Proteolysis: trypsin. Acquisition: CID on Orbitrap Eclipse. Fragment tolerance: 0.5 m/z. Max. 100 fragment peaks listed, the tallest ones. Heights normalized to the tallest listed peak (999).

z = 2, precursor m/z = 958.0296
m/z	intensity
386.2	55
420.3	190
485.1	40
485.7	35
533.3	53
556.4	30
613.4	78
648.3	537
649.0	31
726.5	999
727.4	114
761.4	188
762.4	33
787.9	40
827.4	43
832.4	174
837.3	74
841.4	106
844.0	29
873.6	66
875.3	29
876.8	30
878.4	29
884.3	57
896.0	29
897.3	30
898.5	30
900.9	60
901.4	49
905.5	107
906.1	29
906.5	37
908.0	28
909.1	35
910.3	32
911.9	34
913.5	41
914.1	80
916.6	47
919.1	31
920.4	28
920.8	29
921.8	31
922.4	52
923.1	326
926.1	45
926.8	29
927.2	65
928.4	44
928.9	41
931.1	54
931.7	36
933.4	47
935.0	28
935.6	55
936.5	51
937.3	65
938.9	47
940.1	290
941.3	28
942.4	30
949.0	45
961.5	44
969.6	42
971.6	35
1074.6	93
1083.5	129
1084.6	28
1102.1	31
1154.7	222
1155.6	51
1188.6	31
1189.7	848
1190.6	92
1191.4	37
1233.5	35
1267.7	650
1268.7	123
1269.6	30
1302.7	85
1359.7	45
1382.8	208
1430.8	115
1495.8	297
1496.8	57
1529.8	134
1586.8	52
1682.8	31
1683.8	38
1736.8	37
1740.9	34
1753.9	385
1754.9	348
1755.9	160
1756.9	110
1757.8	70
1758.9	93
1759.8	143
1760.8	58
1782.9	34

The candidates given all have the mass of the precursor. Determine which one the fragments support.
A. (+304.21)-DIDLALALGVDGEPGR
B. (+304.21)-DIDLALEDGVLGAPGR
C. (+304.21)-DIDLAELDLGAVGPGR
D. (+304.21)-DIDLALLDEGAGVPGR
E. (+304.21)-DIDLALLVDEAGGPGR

Answer: C
Count of matched b and y ions: 14 for A, 18 for B, 26 for C, 20 for D and 16 for E.

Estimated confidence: very strong, 99%
Labelled peaks:
mz,ion
386.2,y(4)
485.1,y(5)
556.4,y(6)
613.4,y(7)
726.5,y(8)
841.4,y(9)
1083.5,y(11)
1154.7,y(12)
1267.7,y(13)
1382.8,y(14)
1495.8,y(15)
420.3,b(1)
533.3,b(2)
648.3,b(3)
761.4,b(4)
832.4,b(5)
961.5,b(6)
1074.6,b(7)
1189.7,b(8)
1302.7,b(9)
1359.7,b(10)
1430.8,b(11)
1529.8,b(12)
1586.8,b(13)
1740.9,b(15)
933.4,a(6)
727.4,y(8) M+1
762.4,b(4) M+1
1084.6,y(11) M+1
1155.6,y(12) M+1
1190.6,b(8) M+1
1268.7,y(13) M+1
1496.8,y(15) M+1